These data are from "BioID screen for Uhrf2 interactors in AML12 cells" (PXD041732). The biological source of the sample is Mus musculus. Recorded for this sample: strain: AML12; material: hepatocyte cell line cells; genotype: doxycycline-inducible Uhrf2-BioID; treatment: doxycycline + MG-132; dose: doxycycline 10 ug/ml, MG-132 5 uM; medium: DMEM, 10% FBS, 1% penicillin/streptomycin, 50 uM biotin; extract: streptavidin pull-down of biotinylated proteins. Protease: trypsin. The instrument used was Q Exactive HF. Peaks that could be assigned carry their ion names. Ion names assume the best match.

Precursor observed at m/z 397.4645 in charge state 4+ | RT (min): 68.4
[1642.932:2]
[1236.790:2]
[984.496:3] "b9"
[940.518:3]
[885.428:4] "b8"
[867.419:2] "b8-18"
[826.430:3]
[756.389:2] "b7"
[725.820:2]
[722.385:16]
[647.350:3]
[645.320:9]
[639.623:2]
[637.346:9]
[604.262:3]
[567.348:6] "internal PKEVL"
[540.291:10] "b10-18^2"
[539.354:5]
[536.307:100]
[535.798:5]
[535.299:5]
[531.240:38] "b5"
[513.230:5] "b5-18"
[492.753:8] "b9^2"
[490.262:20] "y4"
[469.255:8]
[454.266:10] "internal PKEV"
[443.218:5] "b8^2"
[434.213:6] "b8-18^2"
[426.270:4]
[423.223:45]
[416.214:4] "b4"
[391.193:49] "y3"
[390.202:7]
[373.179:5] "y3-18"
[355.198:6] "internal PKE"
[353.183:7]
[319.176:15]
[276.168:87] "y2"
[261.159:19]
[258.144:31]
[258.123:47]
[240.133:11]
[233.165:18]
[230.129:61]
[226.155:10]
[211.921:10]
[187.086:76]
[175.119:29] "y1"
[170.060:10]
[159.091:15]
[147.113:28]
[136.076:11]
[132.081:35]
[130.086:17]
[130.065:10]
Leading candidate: ASKEDPKEVLVDTR (0.99)
Chemical formula: C67H115N19O25 | Precursor error: -1.4 ppm | Share of listed intensity explained: 31% | Bond coverage: 9 of 13 | Source protein: Proliferation marker protein Ki-67 (Mki67, E9PVX6) | Location: 2907-2920 | Species: Mus musculus | Neutral mass: 1585.829 Da | Stretches of unproven order: A1-E4, P6-K7